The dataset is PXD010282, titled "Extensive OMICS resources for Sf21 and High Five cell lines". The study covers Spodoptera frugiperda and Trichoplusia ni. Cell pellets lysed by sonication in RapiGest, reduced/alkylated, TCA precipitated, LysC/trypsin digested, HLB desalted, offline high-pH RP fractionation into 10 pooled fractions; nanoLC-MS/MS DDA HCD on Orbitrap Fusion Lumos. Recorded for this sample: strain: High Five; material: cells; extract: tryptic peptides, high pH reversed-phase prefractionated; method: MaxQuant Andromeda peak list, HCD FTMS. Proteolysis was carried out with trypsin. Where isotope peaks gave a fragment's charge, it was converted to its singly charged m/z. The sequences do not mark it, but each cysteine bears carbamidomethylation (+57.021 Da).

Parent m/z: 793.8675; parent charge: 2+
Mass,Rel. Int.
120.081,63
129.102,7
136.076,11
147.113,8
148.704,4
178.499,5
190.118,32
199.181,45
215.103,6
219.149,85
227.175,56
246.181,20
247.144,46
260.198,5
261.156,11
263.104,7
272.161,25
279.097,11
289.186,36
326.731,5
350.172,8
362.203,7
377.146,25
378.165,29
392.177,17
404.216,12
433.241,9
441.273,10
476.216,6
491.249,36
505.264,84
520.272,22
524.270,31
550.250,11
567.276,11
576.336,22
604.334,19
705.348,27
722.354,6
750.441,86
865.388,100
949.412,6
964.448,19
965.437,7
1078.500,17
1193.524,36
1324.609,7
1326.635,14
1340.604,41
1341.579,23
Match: FVFDNVCGQSATNK, 0.99
Calculated monoisotopic mass: 1585.7195 Da
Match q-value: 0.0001
Species: Trichoplusia ni
Identified fragments: {"120.08": "immonium F", "129.10": "y1-H2O", "147.11": "y1", "219.15": "a2", "247.14": "b2", "261.16": "y2", "263.10": "int(FD)", "362.20": "y3", "377.15": "int(FDN)", "433.24": "y4", "476.22": "int(VFDN)", "520.27": "y5", "705.35": "y7", "722.35": "b6", "865.39": "y8", "964.45": "y9", "1078.50": "y10", "1193.52": "y11", "1340.60": "y12"}